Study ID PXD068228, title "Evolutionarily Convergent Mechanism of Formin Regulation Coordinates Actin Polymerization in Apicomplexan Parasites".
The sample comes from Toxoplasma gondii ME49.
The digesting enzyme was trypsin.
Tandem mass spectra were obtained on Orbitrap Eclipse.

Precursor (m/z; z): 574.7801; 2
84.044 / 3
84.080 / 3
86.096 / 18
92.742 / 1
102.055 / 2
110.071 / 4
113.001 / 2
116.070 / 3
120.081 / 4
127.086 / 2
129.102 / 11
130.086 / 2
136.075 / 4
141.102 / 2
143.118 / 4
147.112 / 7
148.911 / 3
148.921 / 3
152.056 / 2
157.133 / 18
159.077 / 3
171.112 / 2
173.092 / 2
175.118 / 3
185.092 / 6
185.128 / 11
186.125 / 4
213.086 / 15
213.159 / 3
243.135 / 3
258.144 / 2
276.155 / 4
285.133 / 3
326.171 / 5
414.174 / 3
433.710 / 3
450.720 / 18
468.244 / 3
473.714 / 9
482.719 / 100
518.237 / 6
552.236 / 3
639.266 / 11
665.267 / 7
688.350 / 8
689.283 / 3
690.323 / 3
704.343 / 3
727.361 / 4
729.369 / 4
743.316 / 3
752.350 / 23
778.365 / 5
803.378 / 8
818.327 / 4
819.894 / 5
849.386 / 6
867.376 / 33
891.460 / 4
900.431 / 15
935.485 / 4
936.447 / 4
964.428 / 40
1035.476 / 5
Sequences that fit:
1. IAPDLSM[Oxidation]EEK, 99%
Modified residues: oxidation on M7
Elemental formula: C48H81N11O19S
Monoisotopic mass: 1147.5431 Da
Precursor error: +2.2 ppm
Bond coverage: 8 of 9
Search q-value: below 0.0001
Stretches of unproven order: M7-E8
Annotation: 482.72 -> y_8^2, 964.43 -> y_8, 867.38 -> y_7, 752.35 -> y_6, 86.10 -> imm. L/I, 450.72 -> y_8-CH4SO^2, 157.13 -> a_2, 900.43 -> y_8-CH4SO, 213.09 -> internal-PD, 185.13 -> b_2, 129.10 -> y_1-H2O, 639.27 -> y_5, 473.71 -> y_8-H2O^2, 803.38 -> y_7-CH4SO, 688.35 -> y_6-CH4SO, 147.11 -> y_1, 518.24 -> y_9^2, 185.09 -> internal-PD-CO, 1035.48 -> y_9, 326.17 -> internal-PDL, 276.16 -> y_2, 84.08 -> imm. K-NH3, 689.28 -> internal-PDLSM[Oxidation]E, 552.24 -> y_4, 84.04 -> imm. E-H2O, 102.06 -> imm. E, 258.14 -> y_2-H2O, 130.09 -> y_1-NH3